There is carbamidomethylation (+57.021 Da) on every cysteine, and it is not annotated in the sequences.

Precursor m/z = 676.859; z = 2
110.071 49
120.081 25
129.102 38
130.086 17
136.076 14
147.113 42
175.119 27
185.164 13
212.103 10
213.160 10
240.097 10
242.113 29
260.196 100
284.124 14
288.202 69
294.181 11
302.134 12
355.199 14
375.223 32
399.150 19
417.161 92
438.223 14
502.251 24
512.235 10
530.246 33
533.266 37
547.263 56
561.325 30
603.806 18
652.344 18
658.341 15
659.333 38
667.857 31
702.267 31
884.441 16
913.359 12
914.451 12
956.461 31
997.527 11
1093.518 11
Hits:
1) (+42.01)-RLCENIAGHLK 25%
Measured neutral mass: 1351.703 Da
Peak annotations: H immonium 110.071, y1-H2O 129.102, y1-NH3 130.086, y1 147.113, y2 260.196, b9++ 547.263, b10++ 603.806, precursor-H2O++ 667.857, b8 956.461, b9 1093.518

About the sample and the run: The material is from Mus musculus. The digesting enzyme was trypsin. Tandem mass spectra were obtained by HCD.